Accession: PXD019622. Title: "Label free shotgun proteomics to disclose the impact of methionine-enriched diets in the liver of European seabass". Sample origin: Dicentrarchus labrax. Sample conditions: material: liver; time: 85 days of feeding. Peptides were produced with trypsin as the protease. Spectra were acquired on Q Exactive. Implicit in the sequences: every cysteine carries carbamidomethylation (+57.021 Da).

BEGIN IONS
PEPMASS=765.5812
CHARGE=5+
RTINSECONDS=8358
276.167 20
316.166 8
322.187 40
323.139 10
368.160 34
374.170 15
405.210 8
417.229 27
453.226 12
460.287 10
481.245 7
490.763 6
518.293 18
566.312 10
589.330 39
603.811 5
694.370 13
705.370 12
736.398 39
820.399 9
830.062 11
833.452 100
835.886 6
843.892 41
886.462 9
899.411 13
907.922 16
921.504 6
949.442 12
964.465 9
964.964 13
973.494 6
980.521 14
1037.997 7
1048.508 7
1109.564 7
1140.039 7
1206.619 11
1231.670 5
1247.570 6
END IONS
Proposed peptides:
#1 AHLMIQPLGFHTPECNHTGYLSLPEFPFALETR, probability 0.90
Modifications: only the fixed ones
Formula: C175H259N45O48S2
Precursor error: +1.2 ppm
Explained intensity: 61%
Backbone bonds with an ion: 13 of 32
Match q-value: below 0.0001
Neutral mass: 3822.870 Da
Order not shown by the fragments: A1-L3, P7-L23, T32-R33
Interpreted peaks:
- y2+, 276.167
- int(PFA), 316.166
- b3+, 322.187
- int(PEF), 374.170
- y3+, 405.210
- y7++, 417.229
- b4+, 453.226
- y8++, 490.763
- y4+, 518.293
- b5+, 566.312
- y5+, 589.330
- y10++, 603.811
- b6+, 694.370
- y6+, 736.398
- y7+, 833.452
- y8+, 980.521
- y9+, 1109.564
- y10+, 1206.619